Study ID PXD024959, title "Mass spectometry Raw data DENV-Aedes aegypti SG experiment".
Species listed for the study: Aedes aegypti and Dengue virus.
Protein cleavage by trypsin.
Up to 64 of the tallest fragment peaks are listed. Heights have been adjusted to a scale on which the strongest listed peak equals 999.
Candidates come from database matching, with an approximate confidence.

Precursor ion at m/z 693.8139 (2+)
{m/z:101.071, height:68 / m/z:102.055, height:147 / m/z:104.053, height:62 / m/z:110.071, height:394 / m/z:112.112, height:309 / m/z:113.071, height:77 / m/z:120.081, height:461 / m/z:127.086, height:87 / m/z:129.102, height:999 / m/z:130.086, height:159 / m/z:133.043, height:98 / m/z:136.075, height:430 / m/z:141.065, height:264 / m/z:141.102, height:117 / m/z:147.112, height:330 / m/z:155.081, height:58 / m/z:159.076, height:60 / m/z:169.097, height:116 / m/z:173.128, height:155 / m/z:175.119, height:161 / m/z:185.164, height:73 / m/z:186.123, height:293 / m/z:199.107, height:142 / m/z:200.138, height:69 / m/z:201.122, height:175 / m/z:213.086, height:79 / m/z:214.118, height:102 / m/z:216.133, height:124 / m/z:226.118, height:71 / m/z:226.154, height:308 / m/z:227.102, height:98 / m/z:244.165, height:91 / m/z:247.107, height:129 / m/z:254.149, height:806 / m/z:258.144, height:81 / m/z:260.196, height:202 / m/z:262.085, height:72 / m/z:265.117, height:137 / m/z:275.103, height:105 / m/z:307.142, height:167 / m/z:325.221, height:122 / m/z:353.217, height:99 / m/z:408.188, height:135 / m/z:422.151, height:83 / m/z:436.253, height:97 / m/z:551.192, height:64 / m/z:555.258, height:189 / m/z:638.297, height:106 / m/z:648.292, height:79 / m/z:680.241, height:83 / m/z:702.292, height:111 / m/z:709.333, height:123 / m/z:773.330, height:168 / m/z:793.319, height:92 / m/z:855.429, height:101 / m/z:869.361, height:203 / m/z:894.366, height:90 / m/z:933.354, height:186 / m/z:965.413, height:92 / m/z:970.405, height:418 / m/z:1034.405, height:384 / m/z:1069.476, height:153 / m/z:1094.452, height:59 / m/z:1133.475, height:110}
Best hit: (+26)-GGIVTC(cam)AM(ox)FTC(cam)K - 85%
Monoisotopic mass: 1385.6142 Da
Error: -0.7 ppm
Backbone bonds with an ion: 10 of 11
Observed mass: 1385.613 Da
Labelled peaks: 104.053 = immonium M, 113.071 = a2, 120.081 = immonium F, 129.102 = y1-H2O, 130.086 = y1-NH3, 133.043 = immonium C(cam), 141.065 = b2, 147.112 = y1, 226.154 = a3, 254.149 = b3, 307.142 = y2, 325.221 = a4, 353.217 = b4, 408.188 = y3, 436.253 = b5-H2O, 555.258 = y4, 638.297 = y5-CH4SO, 702.292 = y5, 709.333 = y6-CH4SO, 773.330 = y6, 869.361 = y7-CH4SO, 933.354 = y7, 970.405 = y8-CH4SO, 1034.405 = y8, 1069.476 = y9-CH4SO, 1133.475 = y9